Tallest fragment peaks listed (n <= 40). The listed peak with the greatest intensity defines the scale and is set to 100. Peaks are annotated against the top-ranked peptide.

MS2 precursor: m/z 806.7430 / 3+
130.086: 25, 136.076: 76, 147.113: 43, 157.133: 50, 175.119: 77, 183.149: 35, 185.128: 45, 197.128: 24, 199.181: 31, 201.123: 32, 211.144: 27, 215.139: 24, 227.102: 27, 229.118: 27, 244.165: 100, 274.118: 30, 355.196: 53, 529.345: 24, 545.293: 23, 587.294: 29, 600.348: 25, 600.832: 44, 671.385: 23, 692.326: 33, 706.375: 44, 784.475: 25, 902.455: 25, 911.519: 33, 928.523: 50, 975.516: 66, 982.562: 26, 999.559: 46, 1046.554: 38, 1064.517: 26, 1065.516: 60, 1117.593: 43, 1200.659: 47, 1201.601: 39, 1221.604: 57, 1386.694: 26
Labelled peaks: 147.11 y1 +K, 244.17 y2 +P, 545.29 y5 +TAE, 692.33 y6 +M[+15.9949], 975.52 y9 +GLI, 1046.55 y10 +A, 1117.59 y11 +A, 185.13 b2 +AL, 130.09 y1-NH3, 355.20 y3-H2O, 911.52 y9-CH4SO, 982.56 y10-CH4SO, 157.13 a2
Best candidate: ALTTELTAENQEAAGLIM[+15.9949]TAEPK [high]
PTMs: oxidation on M18 | Molecular formula: C102H172N26O39S | Monoisotopic mass: 2417.1996 Da | Error: +3.1 ppm | Bonds covered: 8 of 22 | Stretches of unproven order: A1-L2, T3-E12, G15-I17, T19-E21

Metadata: Proteins were subjected to digestion with trypsin. What were the spectra measured on? Q Exactive.